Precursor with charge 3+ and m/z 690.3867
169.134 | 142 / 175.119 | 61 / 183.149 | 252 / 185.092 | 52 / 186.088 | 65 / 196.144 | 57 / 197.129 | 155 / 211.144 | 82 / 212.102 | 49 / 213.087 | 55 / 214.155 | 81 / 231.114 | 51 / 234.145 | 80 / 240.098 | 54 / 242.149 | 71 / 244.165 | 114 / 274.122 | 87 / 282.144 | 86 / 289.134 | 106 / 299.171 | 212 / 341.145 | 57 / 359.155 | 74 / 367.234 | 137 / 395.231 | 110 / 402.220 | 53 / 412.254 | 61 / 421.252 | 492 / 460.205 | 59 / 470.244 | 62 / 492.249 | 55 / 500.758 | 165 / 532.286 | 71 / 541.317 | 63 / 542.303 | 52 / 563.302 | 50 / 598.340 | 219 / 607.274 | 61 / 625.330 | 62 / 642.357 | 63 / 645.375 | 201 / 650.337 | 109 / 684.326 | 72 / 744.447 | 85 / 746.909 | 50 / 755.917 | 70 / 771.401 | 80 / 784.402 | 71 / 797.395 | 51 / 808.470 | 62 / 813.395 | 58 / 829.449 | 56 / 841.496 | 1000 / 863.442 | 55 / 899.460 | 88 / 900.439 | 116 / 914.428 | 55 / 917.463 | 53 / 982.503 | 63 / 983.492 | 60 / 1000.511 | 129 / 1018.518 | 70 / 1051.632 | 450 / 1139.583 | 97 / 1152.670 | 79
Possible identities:
1. QGLLFTEQTPIPVLC(cam)KPK [0.99]
Modifications: carbamidomethylation on C15
Molecular formula: C95H157N23O26S
Monoisotopic mass: 2068.1391 Da
Precursor mass error: -0.4 ppm
Organism: Nematostella vectensis
Order taken from the database: Q1-G2, T6-Q8, P10-I11, C15-K16, P17-K18
Peaks accounted for:
244.165 → y2
532.286 → y4
645.375 → y5
744.447 → y6
841.496 → y7
421.252 → y7 2+
1051.632 → y9
1152.670 → y10
755.917 → y13 2+
829.449 → y14 2+
186.088 → b2
299.171 → b3
412.254 → b4
917.463 → b8
1018.518 → b9
746.909 → y13-H2O 2+
282.144 → b3-NH3
395.231 → b4-NH3
541.317 → b5-H2O
642.357 → b6-H2O
771.401 → b7-H2O
899.460 → b8-H2O
900.439 → b8-NH3
1000.511 → b9-H2O
169.134 → PV-CO internal
183.149 → PI-CO internal
197.129 → PV internal
211.144 → PI internal
274.122 → LC(cam) internal
289.134 → C(cam)K internal
341.145 → TEQ-H2O internal
359.155 → TEQ internal
460.205 → TEQT internal
470.244 → PVLC(cam) internal
598.340 → PVLC(cam)K internal

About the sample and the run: Taxonomy: Nematostella vectensis. The proteins underwent trypsin digestion. The mass spectrometer used was Q Exactive, with HCD as the fragmentation method.